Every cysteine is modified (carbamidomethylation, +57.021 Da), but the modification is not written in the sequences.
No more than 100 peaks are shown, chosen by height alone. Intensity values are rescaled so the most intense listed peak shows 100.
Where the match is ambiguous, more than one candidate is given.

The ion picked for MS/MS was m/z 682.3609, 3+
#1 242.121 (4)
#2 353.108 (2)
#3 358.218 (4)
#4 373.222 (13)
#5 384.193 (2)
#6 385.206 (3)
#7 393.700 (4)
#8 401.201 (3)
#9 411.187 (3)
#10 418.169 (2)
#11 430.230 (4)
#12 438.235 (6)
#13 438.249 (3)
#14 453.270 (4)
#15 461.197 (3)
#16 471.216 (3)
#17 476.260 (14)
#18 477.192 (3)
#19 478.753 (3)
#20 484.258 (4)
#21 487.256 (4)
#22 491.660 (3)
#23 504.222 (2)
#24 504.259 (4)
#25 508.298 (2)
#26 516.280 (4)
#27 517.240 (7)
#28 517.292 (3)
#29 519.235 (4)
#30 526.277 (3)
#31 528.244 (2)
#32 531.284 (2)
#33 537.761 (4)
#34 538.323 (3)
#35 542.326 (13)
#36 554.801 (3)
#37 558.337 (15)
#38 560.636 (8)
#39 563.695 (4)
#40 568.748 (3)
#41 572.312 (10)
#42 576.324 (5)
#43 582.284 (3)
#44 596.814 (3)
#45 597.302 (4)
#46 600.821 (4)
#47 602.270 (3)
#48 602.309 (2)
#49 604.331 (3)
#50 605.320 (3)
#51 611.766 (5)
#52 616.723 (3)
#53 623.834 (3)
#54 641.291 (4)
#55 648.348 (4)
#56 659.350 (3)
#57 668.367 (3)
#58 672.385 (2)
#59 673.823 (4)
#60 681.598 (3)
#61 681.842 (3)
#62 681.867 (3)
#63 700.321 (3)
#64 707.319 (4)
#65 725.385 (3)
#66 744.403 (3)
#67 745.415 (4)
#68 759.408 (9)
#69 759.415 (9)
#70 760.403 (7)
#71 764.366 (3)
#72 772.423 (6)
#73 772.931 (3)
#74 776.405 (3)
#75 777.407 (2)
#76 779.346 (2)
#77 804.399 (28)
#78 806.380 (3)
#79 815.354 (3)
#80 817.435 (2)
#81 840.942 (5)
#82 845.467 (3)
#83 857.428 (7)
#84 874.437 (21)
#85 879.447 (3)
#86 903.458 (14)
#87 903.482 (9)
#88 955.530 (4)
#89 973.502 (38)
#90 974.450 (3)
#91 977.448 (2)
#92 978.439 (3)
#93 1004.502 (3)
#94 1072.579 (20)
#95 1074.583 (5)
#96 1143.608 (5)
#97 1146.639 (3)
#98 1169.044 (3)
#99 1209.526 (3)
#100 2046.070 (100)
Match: DVQLLFADASTGANSPALVR - 60%
Neutral mass: 2044.061 Da
Ion assignments: 438.235 is b4-18 | 572.312 is y12^2 | 973.502 is b9 | 1072.579 is y11 | 1143.608 is y12

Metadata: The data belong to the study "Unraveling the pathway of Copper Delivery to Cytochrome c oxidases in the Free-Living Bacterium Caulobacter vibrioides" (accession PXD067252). Organism(s): Caulobacter vibrioides NA1000. Sample conditions: strain: NA1000; material: whole cells. Enzyme: trypsin. Instrument = timsTOF Pro.